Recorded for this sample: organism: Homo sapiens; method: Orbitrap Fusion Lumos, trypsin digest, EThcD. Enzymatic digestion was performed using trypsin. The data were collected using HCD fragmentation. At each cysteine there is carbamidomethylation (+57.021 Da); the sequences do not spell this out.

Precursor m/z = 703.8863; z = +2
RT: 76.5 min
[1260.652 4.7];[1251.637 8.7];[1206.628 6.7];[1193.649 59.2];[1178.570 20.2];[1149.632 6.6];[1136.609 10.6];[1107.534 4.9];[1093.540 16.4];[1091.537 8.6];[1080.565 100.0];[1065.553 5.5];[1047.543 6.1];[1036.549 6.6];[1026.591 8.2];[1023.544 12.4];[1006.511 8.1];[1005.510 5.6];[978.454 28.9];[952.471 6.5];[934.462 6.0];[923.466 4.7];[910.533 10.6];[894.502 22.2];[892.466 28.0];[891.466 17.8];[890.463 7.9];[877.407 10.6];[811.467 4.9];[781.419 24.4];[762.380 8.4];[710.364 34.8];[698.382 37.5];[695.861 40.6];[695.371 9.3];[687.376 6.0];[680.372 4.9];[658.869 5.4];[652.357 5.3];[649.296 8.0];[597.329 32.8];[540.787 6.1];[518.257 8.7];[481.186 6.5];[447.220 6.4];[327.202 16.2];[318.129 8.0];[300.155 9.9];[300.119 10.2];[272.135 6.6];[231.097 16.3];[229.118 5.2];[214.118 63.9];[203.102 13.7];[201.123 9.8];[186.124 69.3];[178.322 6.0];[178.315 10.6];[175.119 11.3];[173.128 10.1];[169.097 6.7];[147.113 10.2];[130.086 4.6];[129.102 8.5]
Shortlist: {"NVIGEITTRFEK": "secure"}
Modifications: none | Chemical formula: C62H103N17O20 | Cleavages seen: 7 of 11 | Observed mass: 1405.758 Da
Labelled peaks: 147.113 = y1, 680.372 = y5, 781.419 = y6, 894.502 = y7, 1023.544 = y8, 1080.565 = y9, 540.787 = y9 2+, 1193.649 = y10, 597.329 = y10 2+, 214.118 = b2, 327.202 = b3, 1260.652 = b11, 129.102 = y1-H2O, 130.086 = y1-NH3, 1006.511 = y8-NH3, 710.364 = b7-NH3, 186.124 = a2, 695.371 = parent-NH3 2+, 203.102 = internal-TT, 300.155 = internal-IGE